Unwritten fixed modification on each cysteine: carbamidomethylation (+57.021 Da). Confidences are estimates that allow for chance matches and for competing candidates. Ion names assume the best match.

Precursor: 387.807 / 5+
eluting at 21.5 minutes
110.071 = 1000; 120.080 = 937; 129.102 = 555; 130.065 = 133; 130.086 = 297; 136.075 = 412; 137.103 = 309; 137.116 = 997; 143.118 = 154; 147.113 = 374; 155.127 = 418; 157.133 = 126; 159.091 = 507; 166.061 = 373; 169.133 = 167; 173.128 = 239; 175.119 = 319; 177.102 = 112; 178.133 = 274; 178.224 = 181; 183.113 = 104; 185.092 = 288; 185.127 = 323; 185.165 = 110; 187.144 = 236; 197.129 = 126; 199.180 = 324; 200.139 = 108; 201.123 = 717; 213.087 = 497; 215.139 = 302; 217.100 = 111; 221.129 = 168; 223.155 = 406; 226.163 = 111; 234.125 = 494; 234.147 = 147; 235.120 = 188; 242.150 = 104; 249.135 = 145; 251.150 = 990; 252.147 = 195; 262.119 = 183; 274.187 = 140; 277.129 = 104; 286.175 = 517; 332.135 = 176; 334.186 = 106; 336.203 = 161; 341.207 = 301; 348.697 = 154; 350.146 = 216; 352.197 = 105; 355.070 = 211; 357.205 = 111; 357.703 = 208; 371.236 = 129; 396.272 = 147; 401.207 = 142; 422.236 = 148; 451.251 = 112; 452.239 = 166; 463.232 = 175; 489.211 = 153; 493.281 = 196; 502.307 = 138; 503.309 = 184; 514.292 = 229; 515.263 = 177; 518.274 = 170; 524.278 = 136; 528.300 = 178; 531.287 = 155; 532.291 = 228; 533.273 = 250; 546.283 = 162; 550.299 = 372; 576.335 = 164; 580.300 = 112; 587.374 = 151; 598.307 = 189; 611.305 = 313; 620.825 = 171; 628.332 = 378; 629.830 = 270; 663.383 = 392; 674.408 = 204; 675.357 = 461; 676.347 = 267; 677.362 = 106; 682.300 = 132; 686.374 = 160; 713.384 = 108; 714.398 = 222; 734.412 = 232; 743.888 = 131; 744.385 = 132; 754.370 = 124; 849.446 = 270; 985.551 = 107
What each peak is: y(1)+ = 155.127, y(2)+ = 341.207, y(4)+ = 598.307, y(5)+ = 734.412, y(6)+ = 849.446, y(7)+ = 985.551, y(7)++ = 493.281, y(10)++ = 629.830, y(11)++ = 686.374, y(12)++ = 743.888, b(2)+ = 215.139, b(3)+ = 352.197, b(6)+ = 677.362, b(11)+++ = 401.207, y(1)-H2O+ = 137.116, y(3)-NH3+ = 452.239, y(4)-H2O+ = 580.300, y(10)-H2O++ = 620.825, b(2)-H2O+ = 197.129, b(3)-H2O+ = 334.186, a(2)+ = 187.144, int HPD = 350.146, int LHPD = 463.232, immonium H = 110.071, immonium W = 159.091, y(12)++ M+1 = 744.385
Proposed sequence: TLHPDLGTDK[+8.0142]DK[+8.0142]EQWK[+8.0142] [99%]
Modifications: a heavy SILAC label on K10, a heavy SILAC label on K12 and a heavy SILAC label on K16
Chemical formula: C66[13C]18H131N17[15N]6O28
Monoisotopic mass: 1933.9960 Da
Explained intensity: 27%
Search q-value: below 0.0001
Organism: Homo sapiens
Observed mass: 1933.999 Da
Residues whose order the peaks leave open: T1-L2, G7-D9, E13-Q14

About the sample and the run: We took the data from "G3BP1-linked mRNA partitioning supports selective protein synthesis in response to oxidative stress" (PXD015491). Origin (species): Homo sapiens. Sample conditions: strain: PC-3; material: cells; extract: streptavidin pull-down of APEX-biotinylated proteins; silac mix: light empty-vector APEX control and heavy APEX-G3BP1. Proteolytic enzyme: trypsin. The fragmentation method was HCD, and the measurements were made on Orbitrap Fusion Lumos.